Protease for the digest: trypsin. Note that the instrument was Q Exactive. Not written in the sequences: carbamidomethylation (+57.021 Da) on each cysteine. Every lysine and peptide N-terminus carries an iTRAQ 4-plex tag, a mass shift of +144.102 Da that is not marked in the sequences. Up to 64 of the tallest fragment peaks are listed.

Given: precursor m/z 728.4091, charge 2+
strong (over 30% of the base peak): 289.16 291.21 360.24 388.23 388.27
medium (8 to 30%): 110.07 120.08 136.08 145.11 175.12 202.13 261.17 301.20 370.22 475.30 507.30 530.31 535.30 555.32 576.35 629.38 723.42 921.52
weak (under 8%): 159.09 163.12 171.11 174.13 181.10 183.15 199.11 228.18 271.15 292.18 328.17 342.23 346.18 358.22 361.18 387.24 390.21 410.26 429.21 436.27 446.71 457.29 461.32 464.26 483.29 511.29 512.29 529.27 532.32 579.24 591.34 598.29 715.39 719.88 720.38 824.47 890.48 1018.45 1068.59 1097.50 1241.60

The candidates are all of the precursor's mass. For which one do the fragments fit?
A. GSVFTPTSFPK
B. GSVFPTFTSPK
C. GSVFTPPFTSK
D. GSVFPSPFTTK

B, i.e. GSVFPTFTSPK. The b and y ions that match come to 9 for A, 12 for B, 8 for C and 8 for D.

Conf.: secure
Peak assignments: y1 291.21, y2 388.27, y3 475.30, y4 576.35, y5 723.42, y6 824.47, y7 921.52, y8 1068.59, b1 202.13, b2 289.16, b3 388.23, b4 535.30, y3-H2O 457.29, b2-H2O 271.15, b3-H2O 370.22, b6-H2O 715.39, a1 174.13, a2 261.17, a3 360.24, a4 507.30, int PT-CO 171.11, int PT-H2O 181.10, int PT 199.11, int FPT-H2O 328.17, int FPT 346.18, immonium F 120.08, intact tag 145.11